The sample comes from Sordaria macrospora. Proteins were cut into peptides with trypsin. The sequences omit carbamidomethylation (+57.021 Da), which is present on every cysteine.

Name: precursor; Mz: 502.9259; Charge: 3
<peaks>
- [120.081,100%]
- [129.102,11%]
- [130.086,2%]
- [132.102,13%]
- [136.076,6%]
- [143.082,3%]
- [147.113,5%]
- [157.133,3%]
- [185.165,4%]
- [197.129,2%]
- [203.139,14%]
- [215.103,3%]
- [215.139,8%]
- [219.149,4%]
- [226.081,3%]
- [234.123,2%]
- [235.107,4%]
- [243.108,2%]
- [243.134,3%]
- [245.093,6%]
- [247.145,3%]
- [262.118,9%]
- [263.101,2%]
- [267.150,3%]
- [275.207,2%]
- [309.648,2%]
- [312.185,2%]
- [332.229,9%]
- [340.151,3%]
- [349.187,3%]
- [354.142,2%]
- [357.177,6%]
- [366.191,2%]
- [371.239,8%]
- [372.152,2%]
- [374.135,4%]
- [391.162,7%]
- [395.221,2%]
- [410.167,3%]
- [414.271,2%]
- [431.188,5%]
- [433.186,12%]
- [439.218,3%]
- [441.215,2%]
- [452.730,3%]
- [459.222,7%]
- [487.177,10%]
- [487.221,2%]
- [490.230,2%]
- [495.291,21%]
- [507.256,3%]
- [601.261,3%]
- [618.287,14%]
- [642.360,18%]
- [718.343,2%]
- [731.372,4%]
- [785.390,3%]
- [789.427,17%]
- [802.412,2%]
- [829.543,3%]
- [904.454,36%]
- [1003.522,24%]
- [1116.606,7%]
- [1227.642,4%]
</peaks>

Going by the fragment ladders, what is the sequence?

Neutral mass 1505.756 Da (precursor m/z 502.9259, 3+).

Series: y; read from: C-terminus; start: water plus a proton (19.018):
y1 147.113: +128.095 = K
y2 275.207: +128.094 = K
y3 332.229: +57.022 = G
y4 495.291: +163.062 = Y
y5 642.360: +147.069 = F
y6 789.427: +147.067 = F
y7 904.454: +115.027 = D
y8 1003.522: +99.068 = V
y9 1116.606: +113.084 = L/I
The last y ion falls 390.16 short of MH+, which corresponds to a gap of unknown composition

b ladder, read from the N-terminal end, beginning with a proton (1.007):
b2 262.118: +261.111 = maybe F + N; order not shown
b3 391.162: +129.044 = E
b 718.343: +327.181 = a gap of unknown composition

Together the steps give (261.111 Da)ELVDFFYGKK, with each open stretch written as its mass. L is written for L/I.

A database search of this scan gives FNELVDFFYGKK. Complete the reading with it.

The gap of 261.111 is FN, calculated 261.111.
The whole peptide comes to 1505.755 Da, against 1505.756 measured.

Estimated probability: 99%
Fragment matches: 120.08 -> immonium F; 904.45 -> y(7); 1003.52 -> y(8); 495.29 -> y(4); 642.36 -> y(5); 789.43 -> y(6); 129.10 -> y(1)-H2O; 332.23 -> y(3); 262.12 -> b(2); 215.14 -> EL-CO internal; 1116.61 -> y(9); 391.16 -> b(3); 357.18 -> NEL internal; 136.08 -> immonium Y; 245.09 -> b(2)-NH3; 147.11 -> y(1); 374.14 -> b(3)-NH3; 235.11 -> DF-CO internal; 1227.64 -> y(10)-H2O; 349.19 -> YGK internal; 215.10 -> VD internal; 243.13 -> EL internal; 452.73 -> y(7)++; 263.10 -> DF internal; 234.12 -> a(2); 275.21 -> y(2); 395.22 -> y(6)++; 487.22 -> b(4)-NH3; 130.09 -> y(1)-NH3; 718.34 -> b(6)